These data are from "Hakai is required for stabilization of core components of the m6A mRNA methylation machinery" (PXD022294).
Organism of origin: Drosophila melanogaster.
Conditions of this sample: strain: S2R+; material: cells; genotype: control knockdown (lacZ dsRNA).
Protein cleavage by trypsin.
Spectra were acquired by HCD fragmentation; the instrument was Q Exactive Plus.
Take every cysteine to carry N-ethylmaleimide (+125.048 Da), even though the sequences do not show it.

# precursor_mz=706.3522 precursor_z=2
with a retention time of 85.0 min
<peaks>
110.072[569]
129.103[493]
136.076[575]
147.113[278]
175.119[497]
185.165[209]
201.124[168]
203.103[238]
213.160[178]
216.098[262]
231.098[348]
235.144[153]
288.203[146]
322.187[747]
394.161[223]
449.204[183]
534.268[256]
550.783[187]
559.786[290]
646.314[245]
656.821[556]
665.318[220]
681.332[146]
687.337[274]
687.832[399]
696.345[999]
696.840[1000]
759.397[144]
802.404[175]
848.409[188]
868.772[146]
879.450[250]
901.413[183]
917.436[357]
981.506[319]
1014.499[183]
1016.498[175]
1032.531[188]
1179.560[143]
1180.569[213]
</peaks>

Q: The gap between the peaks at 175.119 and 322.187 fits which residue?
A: Subtraction gives 147.068, which matches the residue mass of phenylalanine (F) (147.068).

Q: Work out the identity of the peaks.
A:
- 175.119: y1 +R
- 322.187: y2 +F
- 534.268: y4 +PD
- 901.413: y7 +ETH
- 1014.499: y8 +I
- 656.821: y11^2+ +PNS
- 110.072: imm H

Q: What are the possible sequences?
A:
* VPNSIETHPDFR, confident

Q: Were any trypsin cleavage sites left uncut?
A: There are none.

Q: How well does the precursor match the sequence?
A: Calculation gives m/z 706.3519, hence an error of +0.5 ppm.

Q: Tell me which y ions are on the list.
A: y1, y2, y4, y7, y8 and y11.